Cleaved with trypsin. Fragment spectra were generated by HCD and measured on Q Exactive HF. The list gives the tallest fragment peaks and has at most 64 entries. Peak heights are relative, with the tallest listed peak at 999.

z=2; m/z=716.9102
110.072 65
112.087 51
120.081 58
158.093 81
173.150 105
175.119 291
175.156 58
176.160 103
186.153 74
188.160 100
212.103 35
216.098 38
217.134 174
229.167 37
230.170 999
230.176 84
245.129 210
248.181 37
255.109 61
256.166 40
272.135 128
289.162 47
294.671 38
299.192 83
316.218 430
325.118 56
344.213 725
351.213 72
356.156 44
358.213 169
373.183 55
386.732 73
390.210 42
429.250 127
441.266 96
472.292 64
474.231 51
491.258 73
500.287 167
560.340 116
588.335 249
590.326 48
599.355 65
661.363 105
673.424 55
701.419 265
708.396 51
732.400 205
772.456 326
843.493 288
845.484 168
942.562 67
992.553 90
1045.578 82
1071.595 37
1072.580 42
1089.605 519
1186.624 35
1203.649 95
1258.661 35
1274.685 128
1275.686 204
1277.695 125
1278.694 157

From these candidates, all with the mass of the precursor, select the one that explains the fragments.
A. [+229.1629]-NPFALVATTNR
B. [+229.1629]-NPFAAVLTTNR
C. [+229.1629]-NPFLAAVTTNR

Answer: C ([+229.1629]-NPFLAAVTTNR).

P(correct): 99%
Interpreted peaks: y1+ at 175.119, y2+ at 289.162, y3+ at 390.210, y4+ at 491.258, y5+ at 590.326, y6+ at 661.363, y7+ at 732.400, y8+ at 845.484, y9+ at 992.553, y10+ at 1089.605, b1+ at 344.213, b2+ at 441.266, b3+ at 588.335, b4+ at 701.419, b5+ at 772.456, b6+ at 843.493, b7+ at 942.562, y1-NH3+ at 158.093, y2-NH3+ at 272.135, y3-NH3+ at 373.183, y4-NH3+ at 474.231, y10-H2O+ at 1071.595, y10-NH3+ at 1072.580, a1+ at 316.218, a3+ at 560.340, a4+ at 673.424, precursor-NH3++ at 708.396, int. TN at 216.098, int. PF-CO at 217.134, int. PF at 245.129, int. LAA at 256.166, int. PFL at 358.213, int. PFLA at 429.250, int. PFLAA at 500.287, int. PFLAAV at 599.355, R-NH3 immonium at 112.087, F immonium at 120.081, tag ion at 230.170